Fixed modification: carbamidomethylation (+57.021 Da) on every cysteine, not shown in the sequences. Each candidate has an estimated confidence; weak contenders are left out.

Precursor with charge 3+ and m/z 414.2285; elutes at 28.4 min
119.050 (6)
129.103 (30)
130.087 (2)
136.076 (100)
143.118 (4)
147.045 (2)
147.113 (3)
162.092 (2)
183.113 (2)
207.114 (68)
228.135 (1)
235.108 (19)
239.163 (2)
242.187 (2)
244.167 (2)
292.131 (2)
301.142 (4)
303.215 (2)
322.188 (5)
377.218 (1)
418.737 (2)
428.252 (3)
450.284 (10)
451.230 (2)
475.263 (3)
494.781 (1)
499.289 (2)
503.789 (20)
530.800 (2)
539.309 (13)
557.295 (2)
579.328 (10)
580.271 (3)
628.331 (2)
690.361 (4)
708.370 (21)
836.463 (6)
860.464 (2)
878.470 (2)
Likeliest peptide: YAGLKEEFRK
Confidence: near certain
Explained intensity: 87% | Backbone bonds with an ion: 9 of 9 | Organism: Homo sapiens | Neutral mass: 1239.664 Da
Fragment assignments: y1 +K 147.113, y2 +R 303.215, y3 +F 450.284, y4 +E 579.328, y5 +E 708.370, y6 +K 836.463, y6^2 418.737, y8^2 +GL 503.789, y9^2 +A 539.309, b2 +YA 235.108, b3 +G 292.131, y1-18 129.103, y1-17 130.087, y5-18 690.361, y8-18^2 494.781, y9-17^2 530.800, a2 207.114, LK internal 242.187, GLKE internal 428.252, immonium Y 136.076

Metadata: The analysed material came from Homo sapiens. The experiment used HCD for fragmentation.